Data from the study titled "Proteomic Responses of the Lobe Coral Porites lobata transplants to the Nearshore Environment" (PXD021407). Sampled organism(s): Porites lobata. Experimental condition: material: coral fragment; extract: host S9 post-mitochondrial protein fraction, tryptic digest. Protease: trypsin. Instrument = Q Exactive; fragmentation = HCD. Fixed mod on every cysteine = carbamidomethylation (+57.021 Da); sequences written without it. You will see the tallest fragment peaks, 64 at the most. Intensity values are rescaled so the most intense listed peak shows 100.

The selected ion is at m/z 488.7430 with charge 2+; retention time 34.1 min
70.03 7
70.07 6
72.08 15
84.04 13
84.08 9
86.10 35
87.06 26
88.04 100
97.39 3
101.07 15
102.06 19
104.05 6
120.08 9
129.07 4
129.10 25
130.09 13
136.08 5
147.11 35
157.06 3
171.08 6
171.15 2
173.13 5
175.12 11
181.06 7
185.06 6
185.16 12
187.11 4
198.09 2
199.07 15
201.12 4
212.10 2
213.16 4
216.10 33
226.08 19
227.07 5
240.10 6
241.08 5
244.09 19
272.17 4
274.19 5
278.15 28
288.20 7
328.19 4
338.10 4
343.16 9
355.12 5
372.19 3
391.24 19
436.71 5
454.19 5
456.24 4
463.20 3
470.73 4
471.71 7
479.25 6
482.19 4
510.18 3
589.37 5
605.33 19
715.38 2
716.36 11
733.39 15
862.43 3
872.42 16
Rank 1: NEQDVLMK
Estimated probability: 0.99
Matched intensity: 73% | Backbone bonds with an ion: 6 of 7 | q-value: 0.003 | Species: Porites lobata | Neutral mass: 975.471 Da
Fragment assignments: 72.08 (V immonium), 84.04 (E-H2O immonium), 84.08 (K-NH3 immonium), 86.10 (L/I immonium), 87.06 (a1+), 88.04 (D immonium), 101.07 (Q immonium), 102.06 (E immonium), 104.05 (M immonium), 129.10 (y1-H2O+), 130.09 (y1-NH3+), 147.11 (y1+), 185.16 (int. VL-CO), 213.16 (int. VL), 216.10 (a2+), 226.08 (b2-H2O+), 227.07 (b2-NH3+), 244.09 (b2+), 278.15 (y2+), 328.19 (int. DVL), 343.16 (int. QDV), 355.12 (b3-NH3+), 391.24 (y3+), 456.24 (int. QDVL), 605.33 (y5+), 715.38 (y6-H2O+), 716.36 (y6-NH3+), 733.39 (y6+), 862.43 (y7+)